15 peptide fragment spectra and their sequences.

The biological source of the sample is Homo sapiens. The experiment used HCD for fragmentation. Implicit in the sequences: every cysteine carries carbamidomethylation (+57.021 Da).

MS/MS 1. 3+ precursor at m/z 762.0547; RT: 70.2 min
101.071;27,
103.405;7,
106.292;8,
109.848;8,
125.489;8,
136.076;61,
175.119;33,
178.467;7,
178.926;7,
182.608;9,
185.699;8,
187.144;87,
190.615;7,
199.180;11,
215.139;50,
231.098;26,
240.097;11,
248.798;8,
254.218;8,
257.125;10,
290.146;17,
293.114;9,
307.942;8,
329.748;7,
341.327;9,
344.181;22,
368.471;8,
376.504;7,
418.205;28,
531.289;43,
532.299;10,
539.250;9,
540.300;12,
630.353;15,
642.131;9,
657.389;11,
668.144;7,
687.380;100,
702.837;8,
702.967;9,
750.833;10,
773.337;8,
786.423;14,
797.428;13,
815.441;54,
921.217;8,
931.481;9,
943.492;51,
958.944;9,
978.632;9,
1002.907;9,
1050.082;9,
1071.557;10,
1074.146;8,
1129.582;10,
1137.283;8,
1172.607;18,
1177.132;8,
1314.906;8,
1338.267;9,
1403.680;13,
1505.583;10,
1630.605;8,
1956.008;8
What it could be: {"TLTELVEYYTQQQGVLQDR": 0.98}
Elemental formula: C100H158N26O35; Calculated monoisotopic mass: 2283.1383 Da; Mass error: +1.7 ppm; Intensity explained: 67%; From protein: Tyrosine-protein phosphatase non-receptor type 6 (PTPN6, P29350); Location: 71-89; Protein's organism: Homo sapiens
Fragment assignments:
y(6)	687.38
a(2)	187.14
imm. Y	136.08
y(7)	815.44
y(8)	943.49
b(2)	215.14
y(4)	531.29
y(1)	175.12
y(3)	418.21
imm. Q	101.07
int. TE	231.10
int. LTE	344.18
y(10)	1172.61
y(2)	290.15
y(5)	630.35
b(7)	786.42
y(7)-18	797.43
b(5)-18	540.30
b(6)	657.39
y(9)	1071.56
int. QQ	257.13
int. EY	293.11
b(8)-18	931.48

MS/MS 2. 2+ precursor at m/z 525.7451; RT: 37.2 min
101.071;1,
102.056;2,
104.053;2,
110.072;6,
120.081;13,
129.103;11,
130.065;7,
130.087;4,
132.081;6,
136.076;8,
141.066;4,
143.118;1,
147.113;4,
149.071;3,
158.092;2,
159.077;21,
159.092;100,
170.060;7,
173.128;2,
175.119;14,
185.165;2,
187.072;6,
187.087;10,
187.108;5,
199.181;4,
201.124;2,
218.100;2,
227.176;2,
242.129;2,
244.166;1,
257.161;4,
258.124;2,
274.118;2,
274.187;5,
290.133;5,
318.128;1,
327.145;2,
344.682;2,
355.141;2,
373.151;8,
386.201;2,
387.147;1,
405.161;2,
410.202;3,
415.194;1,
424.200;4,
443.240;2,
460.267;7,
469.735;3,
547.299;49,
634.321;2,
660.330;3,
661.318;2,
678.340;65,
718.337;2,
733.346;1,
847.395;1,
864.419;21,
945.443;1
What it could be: {"N[+0.9840]AWMSWVR": 0.99}
Elemental formula: C48H67N13O12S; Calculated monoisotopic mass: 1049.4753 Da; Mass error: +0.3 ppm; Intensity explained: 72%; From protein: Immunoglobulin heavy variable 3-15 (IGHV3-15, A0A0B4J1V0); Location: 50-57; Protein's organism: Homo sapiens
Fragment assignments:
imm. W	159.09
y(5)	678.34
y(4)	547.30
a(2)	159.08
y(6)	864.42
y(1)	175.12
b(3)	373.15
y(3)	460.27
b(2)	187.07
int. WM-28	290.13
y(2)	274.19
y(6)-17^2+	424.20
y(2)-17	257.16
y(5)-18	660.33
b(3)-18	355.14
int. AW	258.12
imm. M	104.05
int. SW	274.12
y(1)-17	158.09
int. WMS	405.16
y(3)-17	443.24
y(5)-17	661.32
y(6)-17	847.40
int. WM	318.13
int. WMS-18	387.15

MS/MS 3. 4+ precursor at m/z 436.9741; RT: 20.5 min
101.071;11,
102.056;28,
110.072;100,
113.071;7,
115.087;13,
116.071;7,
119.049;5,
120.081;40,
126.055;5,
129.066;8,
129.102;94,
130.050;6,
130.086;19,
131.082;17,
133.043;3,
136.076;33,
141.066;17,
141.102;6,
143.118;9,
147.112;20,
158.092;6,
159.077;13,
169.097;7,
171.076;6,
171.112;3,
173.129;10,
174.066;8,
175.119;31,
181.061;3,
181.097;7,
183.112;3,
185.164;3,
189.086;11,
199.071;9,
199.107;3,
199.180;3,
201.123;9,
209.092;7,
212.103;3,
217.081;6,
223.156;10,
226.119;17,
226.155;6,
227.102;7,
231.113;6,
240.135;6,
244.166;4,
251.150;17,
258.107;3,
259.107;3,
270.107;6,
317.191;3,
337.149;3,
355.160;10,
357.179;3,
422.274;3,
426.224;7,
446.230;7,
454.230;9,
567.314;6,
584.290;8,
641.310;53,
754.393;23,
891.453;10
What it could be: {"ASEPQEVLHIGSAHNR": 0.90}
Elemental formula: C73H117N25O25; Calculated monoisotopic mass: 1743.8652 Da; Mass error: +1.2 ppm; Intensity explained: 44%; From protein: PDZ and LIM domain protein 1 (PDLIM1, O00151); Location: 107-122; Protein's organism: Homo sapiens
Fragment assignments:
imm. H	110.07
y(6)	641.31
y(1)	175.12
imm. E	102.06
y(7)	754.39
b(2)-18	141.07
a(2)	131.08
b(2)	159.08
imm. Q	101.07
y(8)	891.45
int. EPQ	355.16
int. PQEV	454.23
y(5)	584.29
y(8)^2+	446.23
y(3)	426.22
y(1)-17	158.09
b(3)-18	270.11
int. PQEVL	567.31
int. QEV	357.18
int. EPQ-18	337.15

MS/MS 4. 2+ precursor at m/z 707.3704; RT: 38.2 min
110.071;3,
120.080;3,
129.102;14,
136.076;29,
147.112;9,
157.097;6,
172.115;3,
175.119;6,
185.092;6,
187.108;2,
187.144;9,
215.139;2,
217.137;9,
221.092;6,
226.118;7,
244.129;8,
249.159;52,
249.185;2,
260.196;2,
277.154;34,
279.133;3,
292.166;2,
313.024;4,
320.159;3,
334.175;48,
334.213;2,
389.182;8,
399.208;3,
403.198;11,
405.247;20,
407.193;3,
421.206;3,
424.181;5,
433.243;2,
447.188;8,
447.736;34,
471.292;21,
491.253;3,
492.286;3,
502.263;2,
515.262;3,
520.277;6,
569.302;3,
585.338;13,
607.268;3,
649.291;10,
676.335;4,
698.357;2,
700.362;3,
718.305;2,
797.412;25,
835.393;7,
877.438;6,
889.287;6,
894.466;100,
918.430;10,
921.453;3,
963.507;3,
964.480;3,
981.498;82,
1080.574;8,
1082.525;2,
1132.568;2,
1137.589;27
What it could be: {"LYGVSPPDNPQVK": 0.99}
Elemental formula: C64H100N16O20; Calculated monoisotopic mass: 1412.7300 Da; Mass error: -2.6 ppm; Intensity explained: 82%; From protein: Pre-mRNA-processing-splicing factor 8 (PRPF8, Q6P2Q9); Location: 2128-2140; Protein's organism: Homo sapiens
Fragment assignments:
y(8)	894.47
y(9)	981.50
a(2)	249.16
b(3)	334.18
b(2)	277.15
y(8)^2+	447.74
imm. Y	136.08
y(11)	1137.59
y(7)	797.41
y(4)	471.29
a(4)	405.25
y(1)-18	129.10
y(5)	585.34
int. PPDNPQ	649.29
y(1)	147.11
int. GVS	244.13
y(10)	1080.57
int. PQ	226.12
b(5)	520.28
int. YG	221.09
int. SP	185.09
y(8)-17	877.44
int. GV	157.10
int. PPDN	424.18
y(11)^2+	569.30
y(9)^2+	491.25
y(7)^2+	399.21
int. YGV	320.16
y(9)-17	964.48
y(6)	700.36
int. YGVS	407.19
b(4)	433.24
int. VS	187.11
b(5)-18	502.26

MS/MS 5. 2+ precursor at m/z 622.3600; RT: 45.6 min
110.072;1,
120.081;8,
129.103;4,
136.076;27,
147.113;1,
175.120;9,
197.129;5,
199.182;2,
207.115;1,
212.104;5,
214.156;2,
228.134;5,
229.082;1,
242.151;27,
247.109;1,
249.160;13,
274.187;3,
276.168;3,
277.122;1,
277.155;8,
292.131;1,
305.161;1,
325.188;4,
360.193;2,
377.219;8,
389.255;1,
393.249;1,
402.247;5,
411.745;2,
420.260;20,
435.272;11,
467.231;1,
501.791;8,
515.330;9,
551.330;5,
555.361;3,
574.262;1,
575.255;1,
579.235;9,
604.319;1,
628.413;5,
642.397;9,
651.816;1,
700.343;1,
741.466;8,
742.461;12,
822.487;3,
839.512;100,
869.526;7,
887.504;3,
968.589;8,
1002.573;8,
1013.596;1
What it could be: {"AGLYPNLIQVR": 0.99}
Elemental formula: C57H94N16O15; Calculated monoisotopic mass: 1242.7085 Da; Mass error: -2.4 ppm; Intensity explained: 71%; From protein: ATP-dependent RNA helicase DHX30 (DHX30, Q7L2E3); Location: 1021-1031; Protein's organism: Homo sapiens
Fragment assignments:
y(7)	839.51
b(3)	242.15
imm. Y	136.08
y(7)^2+	420.26
int. LY-28	249.16
y(6)	742.46
y(4)	515.33
y(1)	175.12
y(8)^2+	501.79
int. LY	277.16
y(8)	1002.57
y(5)	628.41
y(3)	402.25
int. NL	228.13
int. PN	212.10
int. PNL	325.19
y(7)-17	822.49
y(2)	274.19
y(7)-17^2+	411.75
a(3)	214.16

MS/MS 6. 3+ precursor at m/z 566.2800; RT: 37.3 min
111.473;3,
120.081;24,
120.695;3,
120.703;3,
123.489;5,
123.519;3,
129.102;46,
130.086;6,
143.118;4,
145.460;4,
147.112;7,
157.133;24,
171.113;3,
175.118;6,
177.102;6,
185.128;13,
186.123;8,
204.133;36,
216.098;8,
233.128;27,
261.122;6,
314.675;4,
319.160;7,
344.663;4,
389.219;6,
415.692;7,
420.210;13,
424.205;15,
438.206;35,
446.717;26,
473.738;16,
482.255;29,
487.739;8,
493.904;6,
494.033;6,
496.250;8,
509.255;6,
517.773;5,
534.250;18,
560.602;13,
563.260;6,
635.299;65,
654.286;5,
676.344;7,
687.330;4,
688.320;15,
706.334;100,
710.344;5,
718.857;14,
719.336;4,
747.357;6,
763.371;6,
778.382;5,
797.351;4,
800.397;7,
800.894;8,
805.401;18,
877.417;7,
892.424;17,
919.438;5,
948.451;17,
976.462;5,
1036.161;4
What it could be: {"PYKQGFGNVATNTDGK": 0.99}
Elemental formula: C74H113N21O25; Calculated monoisotopic mass: 1695.8216 Da; Mass error: -2.0 ppm; Intensity explained: 72%; From protein: Fibrinogen beta chain (FGB, P02675); Location: 298-313; Protein's organism: Homo sapiens
Fragment assignments:
y(7)	706.33
y(6)	635.30
y(1)-18	129.10
y(2)	204.13
b(8)-17^2+	438.21
a(2)	233.13
b(8)^2+	446.72
imm. F	120.08
y(8)	805.40
y(5)	534.25
b(8)	892.42
y(7)-18	688.32
y(14)^2+	718.86
y(4)	420.21
precursor-17^3+	560.60
b(9)^2+	496.25
y(15)^2+ iso1	800.89
y(2)-18	186.12
b(9)-17^2+	487.74
int. TN	216.10
y(3)	319.16
y(15)^2+	800.40
y(1)	147.11
b(3)	389.22
b(14)^2+	747.36
y(1)-17	130.09
b(2)	261.12
b(7)	778.38
y(10)	976.46
y(14)-17^2+	710.34
y(9)	919.44
int. VA-28	143.12
y(7)-18^2+	344.66
int. VA	171.11

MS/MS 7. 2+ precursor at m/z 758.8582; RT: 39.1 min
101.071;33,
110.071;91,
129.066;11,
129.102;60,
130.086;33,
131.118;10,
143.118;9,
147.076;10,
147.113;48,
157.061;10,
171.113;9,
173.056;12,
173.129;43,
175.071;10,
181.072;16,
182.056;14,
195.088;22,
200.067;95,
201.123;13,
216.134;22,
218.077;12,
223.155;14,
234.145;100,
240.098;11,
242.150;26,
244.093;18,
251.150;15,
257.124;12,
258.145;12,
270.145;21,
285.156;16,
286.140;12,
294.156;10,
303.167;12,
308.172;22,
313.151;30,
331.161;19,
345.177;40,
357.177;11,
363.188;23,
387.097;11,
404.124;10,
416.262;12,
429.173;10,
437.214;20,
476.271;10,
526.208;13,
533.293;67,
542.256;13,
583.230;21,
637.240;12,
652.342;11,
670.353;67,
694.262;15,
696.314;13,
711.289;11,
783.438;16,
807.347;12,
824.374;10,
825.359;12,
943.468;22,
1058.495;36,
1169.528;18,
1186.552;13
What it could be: {"[+43.0058]-SSLQDCLHGIESK": 0.99}
Elemental formula: C61H101N19O24S; Calculated monoisotopic mass: 1515.6988 Da; Mass error: +2.0 ppm; Intensity explained: 77%; From protein: Cleavage and polyadenylation specificity factor subunit 6 (CPSF6, Q16630); Location: 471-483; Protein's organism: Homo sapiens
Fragment assignments:
y(2)	234.15
b(2)-18	200.07
imm. H	110.07
y(5)	533.29
y(6)	670.35
y(1)-18	129.10
y(1)	147.11
int. SL-28	173.13
y(3)-18	345.18
y(9)	1058.50
y(1)-17	130.09
imm. Q	101.07
b(3)-18	313.15
int. LQ	242.15
y(3)	363.19
int. LHG	308.17
y(8)	943.47
y(2)-18	216.13
int. HG	195.09
int. HGIE	437.21
b(3)	331.16
y(10)-17	1169.53
int. QD	244.09
y(7)	783.44
int. LH	251.15
int. LH-28	223.16
int. SL	201.12
y(10)	1186.55
int. DCLH	526.21
a(3)	303.17
b(2)	218.08
y(6)-18	652.34
int. LQD	357.18
y(4)	476.27
int. QDC	404.12
int. GI	171.11
int. GI-28	143.12

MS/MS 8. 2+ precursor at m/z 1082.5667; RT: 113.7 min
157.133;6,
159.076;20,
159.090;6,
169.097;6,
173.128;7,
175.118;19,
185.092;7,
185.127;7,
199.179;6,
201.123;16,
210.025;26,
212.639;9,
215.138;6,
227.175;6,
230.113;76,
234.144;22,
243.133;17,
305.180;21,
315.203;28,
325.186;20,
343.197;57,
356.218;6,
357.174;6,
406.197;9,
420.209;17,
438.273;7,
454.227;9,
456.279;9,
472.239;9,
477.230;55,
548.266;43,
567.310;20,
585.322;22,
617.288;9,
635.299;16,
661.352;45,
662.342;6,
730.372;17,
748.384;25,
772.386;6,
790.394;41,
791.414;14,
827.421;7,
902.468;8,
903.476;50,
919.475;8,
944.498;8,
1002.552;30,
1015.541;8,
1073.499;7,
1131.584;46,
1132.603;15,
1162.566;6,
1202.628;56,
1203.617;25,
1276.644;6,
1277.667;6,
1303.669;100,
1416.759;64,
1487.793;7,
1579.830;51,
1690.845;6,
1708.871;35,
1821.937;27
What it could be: {"SAAILEYLTAEVLELAGN[+0.9840]ASK": 0.99}
Elemental formula: C96H158N22O34; Calculated monoisotopic mass: 2163.1311 Da; Mass error: -5.7 ppm; Intensity explained: 82%
Fragment assignments:
y(13)	1303.67
b(3)	230.11
y(14)	1416.76
b(4)	343.20
y(12)	1202.63
y(5)	477.23
y(15)	1579.83
y(9)	903.48
y(11)	1131.58
y(7)	661.35
y(6)	548.27
y(8)	790.39
y(16)	1708.87
y(10)	1002.55
a(4)	315.20
y(17)	1821.94
b(7)	748.38
b(6)	585.32
y(2)	234.14
y(3)	305.18
b(6)-18	567.31
b(4)-18	325.19
b(2)	159.08
b(7)-18	730.37
int. LE	243.13
y(4)	420.21
b(5)	456.28
int. LEY	406.20
y(17)-18^2+	902.47
b(10)-18	1015.54
b(9)-18	944.50
int. AI	185.13
b(5)-18	438.27
int. LAGN[+0.9840]	357.17
int. ILE	356.22
int. AI-28	157.13
int. IL	227.18
y(16)-18	1690.85
int. IL-28	199.18
y(8)-18	772.39
int. LT	215.14

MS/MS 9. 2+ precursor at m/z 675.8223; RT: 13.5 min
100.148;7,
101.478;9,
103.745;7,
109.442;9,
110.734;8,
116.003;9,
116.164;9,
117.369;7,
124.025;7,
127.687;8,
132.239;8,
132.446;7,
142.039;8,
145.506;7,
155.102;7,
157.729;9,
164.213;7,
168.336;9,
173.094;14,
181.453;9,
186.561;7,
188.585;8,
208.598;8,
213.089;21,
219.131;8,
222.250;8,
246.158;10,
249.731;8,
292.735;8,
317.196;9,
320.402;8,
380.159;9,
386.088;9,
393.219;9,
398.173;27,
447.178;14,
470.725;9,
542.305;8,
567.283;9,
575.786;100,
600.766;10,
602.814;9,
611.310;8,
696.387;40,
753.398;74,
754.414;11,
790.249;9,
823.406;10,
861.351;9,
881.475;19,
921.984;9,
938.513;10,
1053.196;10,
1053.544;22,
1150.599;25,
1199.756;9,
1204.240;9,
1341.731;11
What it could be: {"EAPDGQGPGPQAAR": 0.99}
Elemental formula: C55H87N19O21; Calculated monoisotopic mass: 1349.6324 Da; Mass error: -1.7 ppm; Intensity explained: 41%; From protein: Protein phosphatase 1 regulatory subunit 12C (PPP1R12C, Q9BZL4); Location: 610-623; Protein's organism: Homo sapiens
Fragment assignments:
y(12)^2+	575.79
y(8)	753.40
y(7)	696.39
int. PDGQ	398.17
y(9)	881.48
a(2)	173.09
y(2)	246.16
y(12)-17^2+	567.28
y(3)	317.20
y(13)^2+	611.31
y(5)	542.31

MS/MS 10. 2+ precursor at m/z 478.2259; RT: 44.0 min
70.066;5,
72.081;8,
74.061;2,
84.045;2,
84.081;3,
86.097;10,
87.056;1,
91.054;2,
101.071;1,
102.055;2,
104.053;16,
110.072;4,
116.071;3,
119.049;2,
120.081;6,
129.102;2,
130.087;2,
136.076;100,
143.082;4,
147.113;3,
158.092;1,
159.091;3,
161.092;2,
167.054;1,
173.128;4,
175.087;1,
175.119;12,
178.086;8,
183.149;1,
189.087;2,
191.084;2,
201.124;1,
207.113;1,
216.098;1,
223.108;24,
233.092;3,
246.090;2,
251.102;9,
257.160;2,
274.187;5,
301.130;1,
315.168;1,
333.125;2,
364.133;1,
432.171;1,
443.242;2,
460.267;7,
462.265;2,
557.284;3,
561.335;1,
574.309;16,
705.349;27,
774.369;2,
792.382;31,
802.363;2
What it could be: {"YSMNWVR": 0.99}
Elemental formula: C43H62N12O11S; Calculated monoisotopic mass: 954.4382 Da; Mass error: -1.0 ppm; Intensity explained: 77%; From protein: Immunoglobulin heavy variable 3-21 (IGHV3-21, A0A0B4J1V1); Location: 51-57; Protein's organism: Homo sapiens
Fragment assignments:
imm. Y	136.08
y(6)	792.38
y(5)	705.35
a(2)	223.11
imm. M	104.05
y(4)	574.31
y(1)	175.12
b(2)	251.10
imm. V	72.08
y(3)	460.27
y(2)	274.19
y(4)-17	557.28
b(2)-18	233.09
imm. W	159.09
int. MN	246.09
y(6)-18	774.37
int. SMN	333.13
y(3)-17	443.24
y(2)-17	257.16
imm. N	87.06
int. MNW	432.17
b(3)-18	364.13
y(1)-17	158.09
int. NW	301.13

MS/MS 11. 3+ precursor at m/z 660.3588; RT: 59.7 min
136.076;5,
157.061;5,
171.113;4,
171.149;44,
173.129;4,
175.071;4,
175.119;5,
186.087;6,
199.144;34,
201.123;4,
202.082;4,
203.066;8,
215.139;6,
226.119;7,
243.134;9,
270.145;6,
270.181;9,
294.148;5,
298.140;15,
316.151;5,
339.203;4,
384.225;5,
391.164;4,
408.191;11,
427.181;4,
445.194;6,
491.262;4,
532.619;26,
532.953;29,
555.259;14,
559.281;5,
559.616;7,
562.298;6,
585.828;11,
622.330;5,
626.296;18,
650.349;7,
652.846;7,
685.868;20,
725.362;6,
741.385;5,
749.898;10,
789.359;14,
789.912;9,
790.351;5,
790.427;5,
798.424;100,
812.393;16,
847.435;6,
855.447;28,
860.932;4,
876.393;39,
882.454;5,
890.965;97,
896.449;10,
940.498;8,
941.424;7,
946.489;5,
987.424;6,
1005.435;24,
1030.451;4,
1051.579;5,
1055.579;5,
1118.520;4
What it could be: {"VVANPQAEGQLQWLNRR": 0.99}
Elemental formula: C86H139N29O25; Calculated monoisotopic mass: 1978.0497 Da; Mass error: +2.5 ppm; Intensity explained: 51%; From protein: Tumor necrosis factor (TNF, P01375); Location: 92-108; Protein's organism: Homo sapiens
Fragment assignments:
y(13)^2+	798.42
y(15)^2+	890.97
a(2)	171.15
b(2)	199.14
y(14)^2+	855.45
y(11)^2+	685.87
y(9)^2+	585.83
y(12)^2+	749.90
b(3)	270.18
y(13)-17^2+	789.91
y(16)^2+	940.50
int. PQ	226.12
y(10)^2+	650.35
int. AN	186.09
y(12)-17^2+	741.39
y(1)	175.12
b(4)	384.23
y(15)-17^2+	882.45
int. VA	171.11

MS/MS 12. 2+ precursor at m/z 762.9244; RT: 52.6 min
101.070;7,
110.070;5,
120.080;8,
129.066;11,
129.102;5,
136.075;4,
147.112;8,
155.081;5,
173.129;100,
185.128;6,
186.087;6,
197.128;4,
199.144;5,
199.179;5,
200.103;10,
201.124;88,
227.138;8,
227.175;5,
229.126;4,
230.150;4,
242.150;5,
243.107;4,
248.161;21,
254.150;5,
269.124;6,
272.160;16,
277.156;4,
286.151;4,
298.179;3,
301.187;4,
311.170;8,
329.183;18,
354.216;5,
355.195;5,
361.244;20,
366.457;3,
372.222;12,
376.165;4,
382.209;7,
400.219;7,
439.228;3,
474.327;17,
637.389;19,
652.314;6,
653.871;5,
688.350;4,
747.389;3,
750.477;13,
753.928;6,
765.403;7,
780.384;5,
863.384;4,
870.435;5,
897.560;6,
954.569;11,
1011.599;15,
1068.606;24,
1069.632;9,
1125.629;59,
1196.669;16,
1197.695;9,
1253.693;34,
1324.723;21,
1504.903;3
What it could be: {"SLAGAGGGGFLYLLTK": 0.99}
Elemental formula: C71H113N17O20; Calculated monoisotopic mass: 1523.8348 Da; Mass error: -0.3 ppm; Intensity explained: 85%; From protein: L-fucose kinase (FCSK, Q8N0W3); Location: 1020-1035; Protein's organism: Homo sapiens
Fragment assignments:
a(2)	173.13
b(2)	201.12
y(11)	1125.63
y(13)	1253.69
y(10)	1068.61
y(2)	248.16
y(14)	1324.72
y(3)	361.24
y(5)	637.39
b(4)	329.18
y(4)	474.33
b(3)	272.16
y(12)	1196.67
y(9)	1011.60
y(6)	750.48
a(5)	372.22
y(8)	954.57
int. AG	129.07
int. AGA	200.10
b(4)-18	311.17
imm. F	120.08
y(1)	147.11
b(5)-18	382.21
int. AG-28	101.07
b(5)	400.22
int. GAG	186.09
precursor-18^2+	753.93
int. LA	185.13
y(1)-18	129.10
int. LL	227.18
int. LAG	242.15
b(3)-18	254.15
int. LL-28	199.18
y(14)-18^2+	653.87
b(11)-18	870.44
imm. Y	136.08
int. LY	277.16
int. GAGG	243.11
y(2)-18	230.15
a(4)	301.19
b(6)-18	439.23

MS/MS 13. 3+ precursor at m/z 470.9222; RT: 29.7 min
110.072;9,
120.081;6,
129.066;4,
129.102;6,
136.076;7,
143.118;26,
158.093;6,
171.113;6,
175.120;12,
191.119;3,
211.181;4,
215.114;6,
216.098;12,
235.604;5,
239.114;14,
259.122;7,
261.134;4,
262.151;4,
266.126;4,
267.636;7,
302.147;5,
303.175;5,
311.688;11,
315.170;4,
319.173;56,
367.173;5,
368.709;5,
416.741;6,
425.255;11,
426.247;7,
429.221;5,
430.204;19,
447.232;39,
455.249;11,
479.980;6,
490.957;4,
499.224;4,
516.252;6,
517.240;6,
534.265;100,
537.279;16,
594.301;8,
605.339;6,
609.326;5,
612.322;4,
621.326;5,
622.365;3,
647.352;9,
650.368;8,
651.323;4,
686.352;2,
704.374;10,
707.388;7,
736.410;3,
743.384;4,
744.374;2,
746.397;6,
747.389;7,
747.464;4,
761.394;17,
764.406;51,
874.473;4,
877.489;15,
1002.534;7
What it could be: {"GLTHQLGGLSQGSR": 0.99}
Elemental formula: C58H99N21O20; Calculated monoisotopic mass: 1409.7375 Da; Mass error: +5.1 ppm; Intensity explained: 78%; From protein: NF-kappa-B-activating protein (NKAP, Q8N5F7); Location: 55-68; Protein's organism: Homo sapiens
Fragment assignments:
y(5)	534.27
y(3)	319.17
b(8)	764.41
y(4)	447.23
a(2)	143.12
y(4)-17	430.20
y(8)	761.39
b(5)	537.28
b(9)	877.49
int. TH	239.11
int. SQ	216.10
y(1)	175.12
y(7)	704.37
imm. H	110.07
y(6)	647.35
b(6)	650.37
b(7)	707.39
y(5)-17^2+	259.12
y(5)^2+	267.64
b(8)-17	747.39
y(10)	1002.53
y(5)-17	517.24
y(4)-18^2+	215.11
y(1)-17	158.09
b(8)-18	746.40
b(2)	171.11
y(5)-18	516.25
int. THQ	367.17
y(4)-18	429.22
y(3)-17	302.15
y(6)-18^2+	315.17
y(2)	262.15
int. HQ	266.13
y(9)	874.47
y(8)-18	743.38
a(6)	622.37
a(8)	736.41
y(7)-18	686.35
y(8)-17	744.37

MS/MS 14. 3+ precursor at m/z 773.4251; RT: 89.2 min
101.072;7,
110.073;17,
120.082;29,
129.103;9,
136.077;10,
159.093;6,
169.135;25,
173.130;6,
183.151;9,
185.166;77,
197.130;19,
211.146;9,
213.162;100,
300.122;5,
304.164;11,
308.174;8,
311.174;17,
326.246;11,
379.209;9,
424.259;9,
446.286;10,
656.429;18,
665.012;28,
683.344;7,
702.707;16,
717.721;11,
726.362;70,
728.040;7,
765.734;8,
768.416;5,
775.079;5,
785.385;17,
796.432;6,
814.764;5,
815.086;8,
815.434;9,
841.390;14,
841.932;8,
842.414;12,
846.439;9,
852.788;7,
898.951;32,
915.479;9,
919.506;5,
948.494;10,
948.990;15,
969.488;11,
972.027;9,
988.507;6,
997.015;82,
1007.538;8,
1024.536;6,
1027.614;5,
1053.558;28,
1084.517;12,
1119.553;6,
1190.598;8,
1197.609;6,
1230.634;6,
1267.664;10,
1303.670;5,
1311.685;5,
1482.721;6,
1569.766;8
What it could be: {"VILPVNLSGDLLDKDPYSFGR": 0.99}
Elemental formula: C106H168N26O32; Calculated monoisotopic mass: 2317.2318 Da; Mass error: +9.3 ppm; Intensity explained: 71%; From protein: Mechanosensitive cation channel TMEM63A (TMEM63A, O94886); Location: 160-180; Protein's organism: Homo sapiens
Fragment assignments:
b(2)	213.16
y(18)^2+	997.02
a(2)	185.17
y(6)	726.36
y(16)^2+	898.95
imm. F	120.08
y(18)^3+	665.01
y(19)^2+	1053.56
int. PV-28	169.14
int. PV	197.13
int. PVN	311.17
y(14)^2+	785.39
y(19)^3+	702.71
y(17)^2+ iso1	948.99
y(7)	841.39
y(9)	1084.52
y(8)	969.49
b(3)	326.25
y(17)^2+	948.49
imm. Y	136.08
y(3)	379.21
int. LP-28	183.15
int. LPVN	424.26
int. LP	211.15
y(15)^2+	841.93
y(14)	1569.77
y(10)	1197.61
y(13)	1482.72
y(18)-17^2+	988.51

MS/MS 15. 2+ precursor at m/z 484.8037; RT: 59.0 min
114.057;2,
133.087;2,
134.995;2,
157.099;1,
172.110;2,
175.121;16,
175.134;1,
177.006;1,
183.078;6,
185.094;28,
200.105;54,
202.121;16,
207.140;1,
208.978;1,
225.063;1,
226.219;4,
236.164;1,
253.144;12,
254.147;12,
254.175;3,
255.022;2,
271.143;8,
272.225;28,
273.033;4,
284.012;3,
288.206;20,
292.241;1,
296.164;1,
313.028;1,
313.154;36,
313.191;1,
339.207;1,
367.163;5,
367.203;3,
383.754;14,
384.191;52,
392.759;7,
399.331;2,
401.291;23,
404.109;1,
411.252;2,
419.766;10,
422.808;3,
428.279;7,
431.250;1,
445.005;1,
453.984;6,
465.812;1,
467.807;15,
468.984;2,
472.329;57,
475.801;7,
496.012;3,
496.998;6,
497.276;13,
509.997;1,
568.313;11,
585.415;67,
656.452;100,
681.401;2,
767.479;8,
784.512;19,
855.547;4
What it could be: {"[+42.0106]-NRALALIR": 0.90}
Elemental formula: C42H77N15O11; Calculated monoisotopic mass: 967.5927 Da; Mass error: +0.2 ppm; Intensity explained: 40%
Fragment assignments:
y(6)	656.45
y(5)	585.42
y(4)	472.33
y(3)	401.29
y(2)	288.21
y(1)	175.12
precursor-18^2+	475.80